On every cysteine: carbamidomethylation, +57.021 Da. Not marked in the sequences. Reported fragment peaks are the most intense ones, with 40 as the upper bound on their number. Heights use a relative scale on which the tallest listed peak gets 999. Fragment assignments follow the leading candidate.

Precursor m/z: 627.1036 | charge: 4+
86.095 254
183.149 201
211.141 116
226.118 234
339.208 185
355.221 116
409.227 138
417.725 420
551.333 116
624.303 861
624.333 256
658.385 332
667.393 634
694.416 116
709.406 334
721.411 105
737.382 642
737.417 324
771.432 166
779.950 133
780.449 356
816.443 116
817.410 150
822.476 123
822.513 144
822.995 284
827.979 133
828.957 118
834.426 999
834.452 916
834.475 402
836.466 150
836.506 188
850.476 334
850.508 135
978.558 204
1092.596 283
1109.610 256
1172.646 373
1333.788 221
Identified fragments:
409.227  y3
624.303  y5
737.382  y6
834.452  y7
417.725  y7++
1172.646  y10
551.333  b5
737.417  b6
850.508  b7
978.558  b8
1092.596  b9
1333.788  b11
667.393  b11++
779.950  b13++
836.506  b14++
816.443  y7-H2O
817.410  y7-NH3
658.385  b11-H2O++
771.432  b13-NH3++
827.979  b14-NH3++
226.118  int(PQ)
86.095  L/I immonium
First choice: [Gln->pyro-Glu]-QRLLGWIQNKLPQLPITNFSR
Conf.: 99%
Formula: C116H185N33O29
Calculated monoisotopic mass: 2504.4016 Da
Error: -6.5 ppm
Share of listed intensity explained: 60%
Cleavages seen: 11 of 20
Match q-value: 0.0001
Protein's organism: Homo sapiens
Order taken from the database: Q1-G5, K10-L11, P12-Q13, T17-N18, F19-R21

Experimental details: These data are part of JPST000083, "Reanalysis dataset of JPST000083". The sample is from Homo sapiens. Digestion was done with trypsin. The data come from TripleTOF 5600.